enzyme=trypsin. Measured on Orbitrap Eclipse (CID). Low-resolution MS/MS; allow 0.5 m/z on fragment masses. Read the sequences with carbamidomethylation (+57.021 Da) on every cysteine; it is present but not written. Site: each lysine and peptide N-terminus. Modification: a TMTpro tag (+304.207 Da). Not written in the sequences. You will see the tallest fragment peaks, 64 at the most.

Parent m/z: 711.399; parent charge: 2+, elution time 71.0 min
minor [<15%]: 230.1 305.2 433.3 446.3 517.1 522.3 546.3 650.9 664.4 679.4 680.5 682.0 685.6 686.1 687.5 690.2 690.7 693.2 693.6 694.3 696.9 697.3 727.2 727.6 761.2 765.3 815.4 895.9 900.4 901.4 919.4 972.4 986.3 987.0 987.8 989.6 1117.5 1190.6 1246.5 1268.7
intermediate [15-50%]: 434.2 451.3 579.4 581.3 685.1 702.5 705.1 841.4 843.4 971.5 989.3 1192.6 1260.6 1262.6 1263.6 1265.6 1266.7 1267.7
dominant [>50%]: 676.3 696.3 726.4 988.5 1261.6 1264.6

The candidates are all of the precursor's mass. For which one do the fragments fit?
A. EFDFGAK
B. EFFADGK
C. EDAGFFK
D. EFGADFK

Choice A (EFDFGAK).

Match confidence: almost certain
Peak annotations:
y1-18 433.3
b1 434.2
y1 451.3
y2 522.3
y3 579.4
b2 581.3
b3 696.3
precursor-18^2 702.5
y4 726.4
a4 815.4
y5 841.4
b4 843.4
b5 900.4
b5 iso1 901.4
b6 971.5
b6 iso1 972.4
y6 988.5